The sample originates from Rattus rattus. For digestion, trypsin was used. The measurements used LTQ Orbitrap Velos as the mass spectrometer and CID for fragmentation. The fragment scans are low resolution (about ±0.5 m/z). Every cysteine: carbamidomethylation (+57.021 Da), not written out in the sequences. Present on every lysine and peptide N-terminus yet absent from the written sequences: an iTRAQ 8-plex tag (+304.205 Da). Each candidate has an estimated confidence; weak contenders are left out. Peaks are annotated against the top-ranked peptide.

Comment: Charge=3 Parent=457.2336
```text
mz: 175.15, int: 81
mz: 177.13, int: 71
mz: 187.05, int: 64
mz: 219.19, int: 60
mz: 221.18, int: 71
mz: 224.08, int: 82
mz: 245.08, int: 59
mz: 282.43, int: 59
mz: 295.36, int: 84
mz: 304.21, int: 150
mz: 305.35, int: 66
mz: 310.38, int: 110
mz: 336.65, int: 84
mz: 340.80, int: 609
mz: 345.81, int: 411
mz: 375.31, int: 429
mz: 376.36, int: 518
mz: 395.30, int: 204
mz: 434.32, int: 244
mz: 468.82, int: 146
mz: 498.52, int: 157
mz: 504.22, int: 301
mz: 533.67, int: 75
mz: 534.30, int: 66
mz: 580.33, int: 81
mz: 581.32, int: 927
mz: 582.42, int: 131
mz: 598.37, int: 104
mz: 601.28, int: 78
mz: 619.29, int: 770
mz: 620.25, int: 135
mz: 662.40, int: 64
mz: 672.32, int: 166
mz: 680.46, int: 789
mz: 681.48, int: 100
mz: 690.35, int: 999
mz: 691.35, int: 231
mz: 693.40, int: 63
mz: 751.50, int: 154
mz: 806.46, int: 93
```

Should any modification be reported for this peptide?
Negative.

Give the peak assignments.
175.15	y1 +R
304.21	y2 +E
375.31	y3 +A
504.22	y4 +E
619.29	y5 +D
310.38	y5^2+
690.35	y6 +A
345.81	y6^2+
395.30	y7^2+ +V
468.82	y8^2+ +F
434.32	b1 +E
581.32	b2 +F
680.46	b3 +V
340.80	b3^2+
751.50	b4 +A
376.36	b4^2+
498.52	b6^2+ +DE
598.37	b8^2+ +AE
601.28	y5-H2O
672.32	y6-H2O
336.65	y6-H2O^2+
662.40	b3-H2O
582.42	b2 isotope
620.25	y5 isotope
681.48	b3 isotope
691.35	y6 isotope

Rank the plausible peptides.
EFVADEAER, very strong, 99%

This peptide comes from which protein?
Ribosomal protein S6 kinase (Rps6ka5, D3ZY17, Rattus norvegicus), residues 229 to 237.

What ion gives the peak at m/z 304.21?
Ion: y2. m/z: 304.21. Corresponds to the last 2 residues (ER), charge 1+.

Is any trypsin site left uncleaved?
No missed sites.